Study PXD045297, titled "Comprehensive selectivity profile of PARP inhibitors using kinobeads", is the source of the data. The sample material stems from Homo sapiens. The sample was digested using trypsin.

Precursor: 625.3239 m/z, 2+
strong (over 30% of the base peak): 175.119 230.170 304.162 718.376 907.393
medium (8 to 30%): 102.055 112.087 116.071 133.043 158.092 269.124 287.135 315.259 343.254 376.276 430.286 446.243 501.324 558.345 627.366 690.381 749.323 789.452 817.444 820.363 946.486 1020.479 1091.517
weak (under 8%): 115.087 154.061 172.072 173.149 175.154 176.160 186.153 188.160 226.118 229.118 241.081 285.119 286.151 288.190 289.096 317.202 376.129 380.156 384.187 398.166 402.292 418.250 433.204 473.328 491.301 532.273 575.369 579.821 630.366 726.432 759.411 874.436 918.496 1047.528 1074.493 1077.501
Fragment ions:
m/z 175.119: y1 +R
m/z 304.162: y2 +E
m/z 433.204: y3 +E
m/z 532.273: y4 +V
m/z 749.323: y6 +GC[+57.0215]
m/z 820.363: y7 +A
m/z 907.393: y8 +S
m/z 343.254: b1 +[+229.1629]-L
m/z 430.286: b2 +S
m/z 501.324: b3 +A
m/z 558.345: b4 +G
m/z 718.376: b5 +C[+57.0215]
m/z 817.444: b6 +V
m/z 946.486: b7 +E
m/z 158.092: y1-NH3
m/z 286.151: y2-H2O
m/z 287.135: y2-NH3
m/z 315.259: a1
m/z 402.292: a2
m/z 473.328: a3
m/z 690.381: a5
m/z 789.452: a6
m/z 918.496: a7
m/z 229.118: int. VE
m/z 289.096: int. AGC[+57.0215]
m/z 376.129: int. SAGC[+57.0215]
m/z 102.055: imm(E)
m/z 112.087: imm(R-NH3)
m/z 133.043: imm(C(cam))
m/z 230.170: tag ion
Sequences that fit:
* [+229.1629]-LSAGC[+57.0215]VEER, confident
Precursor error: -0.2 ppm; Explained intensity: 73%; From protein: Activin receptor type-2B (ACVR2B, Q13705); Species: Homo sapiens; Measured neutral mass: 1248.633 Da